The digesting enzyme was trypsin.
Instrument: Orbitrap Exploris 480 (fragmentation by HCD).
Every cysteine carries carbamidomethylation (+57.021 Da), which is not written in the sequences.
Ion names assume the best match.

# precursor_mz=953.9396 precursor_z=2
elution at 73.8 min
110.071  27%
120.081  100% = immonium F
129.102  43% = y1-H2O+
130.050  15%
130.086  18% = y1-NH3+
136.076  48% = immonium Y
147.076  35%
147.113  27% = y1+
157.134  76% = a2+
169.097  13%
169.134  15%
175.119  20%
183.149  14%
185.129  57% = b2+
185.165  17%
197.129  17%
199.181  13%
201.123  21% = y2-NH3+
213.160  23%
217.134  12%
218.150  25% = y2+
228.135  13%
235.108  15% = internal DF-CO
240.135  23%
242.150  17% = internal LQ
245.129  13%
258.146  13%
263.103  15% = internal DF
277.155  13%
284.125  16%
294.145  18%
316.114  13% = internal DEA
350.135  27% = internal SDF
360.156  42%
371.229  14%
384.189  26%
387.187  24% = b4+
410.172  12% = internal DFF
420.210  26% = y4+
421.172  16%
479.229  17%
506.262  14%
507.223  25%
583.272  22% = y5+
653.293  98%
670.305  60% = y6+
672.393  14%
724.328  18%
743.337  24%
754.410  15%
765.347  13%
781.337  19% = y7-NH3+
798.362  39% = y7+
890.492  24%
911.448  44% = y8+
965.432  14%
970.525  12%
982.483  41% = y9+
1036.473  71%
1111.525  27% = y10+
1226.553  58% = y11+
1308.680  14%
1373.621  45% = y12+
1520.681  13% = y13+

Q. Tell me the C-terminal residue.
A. K, that is, lysine.

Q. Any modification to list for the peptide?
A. No reportable modification.

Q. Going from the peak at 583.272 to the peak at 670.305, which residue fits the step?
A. The gap amounts to 87.033; the matching residue is serine (S) at residue mass 87.032.

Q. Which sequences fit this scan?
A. ALSDFFDEALQSYSDAK
Match confidence: 0.99
Could also be: none close